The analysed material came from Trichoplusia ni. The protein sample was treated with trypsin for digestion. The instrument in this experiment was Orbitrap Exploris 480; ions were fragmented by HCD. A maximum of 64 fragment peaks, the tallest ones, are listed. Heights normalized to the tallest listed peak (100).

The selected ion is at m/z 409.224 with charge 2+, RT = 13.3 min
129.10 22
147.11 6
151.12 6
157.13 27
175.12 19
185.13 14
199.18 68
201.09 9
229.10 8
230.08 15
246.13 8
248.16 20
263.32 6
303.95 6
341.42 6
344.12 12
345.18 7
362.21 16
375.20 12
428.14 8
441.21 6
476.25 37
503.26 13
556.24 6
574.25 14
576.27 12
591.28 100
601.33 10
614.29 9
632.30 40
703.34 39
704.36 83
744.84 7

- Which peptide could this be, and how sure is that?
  {"IIDNNTK": "99%"}

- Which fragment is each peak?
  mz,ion
129.10,y(1)-H2O
147.11,y(1)
199.18,a(2)
229.10,int NN
230.08,int DN
248.16,y(2)
344.12,int DNN
345.18,y(3)-NH3
362.21,y(3)
476.25,y(4)
574.25,y(5)-NH3
591.28,y(5)
704.36,y(6)